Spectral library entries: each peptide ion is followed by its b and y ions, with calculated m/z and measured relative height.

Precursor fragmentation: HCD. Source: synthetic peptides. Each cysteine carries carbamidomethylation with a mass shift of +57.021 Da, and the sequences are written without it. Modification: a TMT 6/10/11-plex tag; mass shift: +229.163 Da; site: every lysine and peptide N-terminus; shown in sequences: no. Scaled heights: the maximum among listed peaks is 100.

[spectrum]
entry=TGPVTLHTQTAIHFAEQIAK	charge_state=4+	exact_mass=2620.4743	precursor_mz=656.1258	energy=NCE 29
mass/charge, Intensity, assignment
1036.599, 5, b8
1035.604, 9, y7
1031.550, 5, b17(2+)
967.520, 9, b16(2+)
902.999, 5, b15(2+)
888.535, 23, y6
843.972, 14, y13(2+)
817.498, 32, y5
798.492, 23, b6
793.946, 27, b13(2+)
793.449, 9, y12(2+)
725.730, 9, b18(3+)
725.417, 50, b12(2+)
713.070, 9, y17(3+)
688.035, 50, b17(3+)
685.408, 14, b5
668.875, 23, b11(2+)
646.365, 14, y15(3+)
645.349, 45, b16(3+)
633.356, 5, b10(2+)
602.335, 27, b15(3+)
584.361, 5, b4
582.832, 5, b9(2+)
578.656, 18, b14(3+)
560.397, 45, y3
529.633, 32, b13(3+)
518.803, 14, b8(2+)
485.292, 14, b3
468.279, 14, b7(2+)
447.313, 100, y2
376.276, 41, y1

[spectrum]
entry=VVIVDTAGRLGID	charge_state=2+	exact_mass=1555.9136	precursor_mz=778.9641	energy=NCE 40
mass/charge, Intensity, assignment
1228.690, 19, y12
1129.621, 11, y11
1016.537, 12, y10
984.593, 5, b8
927.571, 6, b7
917.469, 9, y9
856.534, 6, b6
802.442, 59, y8
755.486, 36, b5
712.445, 4, b12(2+)
701.394, 7, y7
655.903, 12, b11(2+)
640.460, 15, b4
630.357, 5, y6
573.336, 4, y5
570.851, 8, b9(2+)
541.391, 36, b3
428.307, 64, b2
329.239, 100, b1
247.129, 3, y2

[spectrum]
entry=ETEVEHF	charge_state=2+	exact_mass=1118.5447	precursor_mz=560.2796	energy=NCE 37
mass/charge, Intensity, assignment
817.414, 100, b5
688.371, 46, b4
589.303, 54, b3
477.740, 29, b6(2+)
460.260, 6, b2
432.188, 4, y3
359.213, 9, b1
303.145, 40, y2
166.086, 2, y1